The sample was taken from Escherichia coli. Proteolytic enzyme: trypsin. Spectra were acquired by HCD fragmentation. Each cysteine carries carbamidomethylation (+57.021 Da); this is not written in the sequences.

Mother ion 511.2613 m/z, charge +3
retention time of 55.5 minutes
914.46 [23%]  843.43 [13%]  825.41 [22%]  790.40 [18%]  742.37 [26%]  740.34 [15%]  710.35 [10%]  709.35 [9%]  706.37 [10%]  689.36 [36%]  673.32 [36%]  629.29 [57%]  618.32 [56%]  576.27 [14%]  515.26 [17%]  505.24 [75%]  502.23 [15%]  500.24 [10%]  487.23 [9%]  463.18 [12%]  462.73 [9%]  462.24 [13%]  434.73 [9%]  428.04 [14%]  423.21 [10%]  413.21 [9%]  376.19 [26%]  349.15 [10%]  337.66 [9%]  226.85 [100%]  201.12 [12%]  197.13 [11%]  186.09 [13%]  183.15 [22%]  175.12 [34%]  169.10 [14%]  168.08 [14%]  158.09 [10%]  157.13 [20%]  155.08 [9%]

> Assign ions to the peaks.
  175.12 y(1)
  376.19 y(3)
  505.24 y(4)
  618.32 y(5)
  689.36 y(6)
  790.40 y(7)
  500.24 b(4)
  629.29 b(5)
  742.37 b(6)
  843.43 b(7)
  914.46 b(8)
  158.09 y(1)-NH3
  487.23 y(4)-H2O
  825.41 b(7)-H2O
  413.21 b(7)-H2O^2

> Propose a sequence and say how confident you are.
IRDDELTAIESNR
Estimated probability: 0.99

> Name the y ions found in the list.
y1, y3, y4, y5, y6 and y7.

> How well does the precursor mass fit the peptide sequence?
We calculate m/z 511.2619, so the error is -1.1 ppm.

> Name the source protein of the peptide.
RNA polymerase-associated protein RapA (rapA, P60241), residues 931 to 943.

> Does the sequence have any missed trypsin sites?
1 found, after R2.